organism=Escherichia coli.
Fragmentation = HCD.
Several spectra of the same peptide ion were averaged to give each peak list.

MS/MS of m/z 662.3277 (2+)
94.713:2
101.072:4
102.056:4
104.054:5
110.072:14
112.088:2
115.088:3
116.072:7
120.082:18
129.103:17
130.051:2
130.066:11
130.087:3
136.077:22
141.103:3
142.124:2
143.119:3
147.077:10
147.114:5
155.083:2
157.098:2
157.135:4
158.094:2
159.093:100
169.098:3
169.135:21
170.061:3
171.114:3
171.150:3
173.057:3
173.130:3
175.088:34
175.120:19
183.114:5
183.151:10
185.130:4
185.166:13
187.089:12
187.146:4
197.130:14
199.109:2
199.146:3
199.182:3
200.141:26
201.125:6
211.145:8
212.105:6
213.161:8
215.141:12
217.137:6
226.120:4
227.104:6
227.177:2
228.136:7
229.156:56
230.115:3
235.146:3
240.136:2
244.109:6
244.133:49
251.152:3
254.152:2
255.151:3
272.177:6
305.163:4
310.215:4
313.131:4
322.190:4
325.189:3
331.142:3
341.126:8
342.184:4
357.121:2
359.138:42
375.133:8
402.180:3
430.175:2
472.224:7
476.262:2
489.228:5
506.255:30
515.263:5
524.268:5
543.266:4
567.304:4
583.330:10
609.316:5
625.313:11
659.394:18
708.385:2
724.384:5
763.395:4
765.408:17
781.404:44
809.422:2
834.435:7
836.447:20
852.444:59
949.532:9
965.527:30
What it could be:
1. DGWLAGVTW[+15.9949]FR (prob. 0.99)
Elemental formula: C63H86N16O16; Calculated mass: 1322.6408 Da; Share of listed intensity explained: 41%; From protein: Ferrienterobactin receptor (fepA, P05825); Protein positions: 541-551; Species: Escherichia coli
Peak annotations: {"y1": 175.120, "y2": 322.190, "y3": 524.268, "y4": 625.313, "y5": 724.384, "y6": 781.404, "y7": 852.444, "y8": 965.527, "b2": 173.057, "b3": 359.138, "b4": 472.224, "b5": 543.266, "y1-NH3": 158.094, "y2-NH3": 305.163, "y3-H2O": 506.255, "y6-H2O": 763.395, "y7-H2O": 834.435, "y9-H2O 2+": 567.304, "b3-H2O": 341.126, "a3": 331.142, "a5": 515.263, "internal-AGV": 228.136, "immonium R-NH3": 112.088, "immonium F": 120.082, "immonium W": 159.093}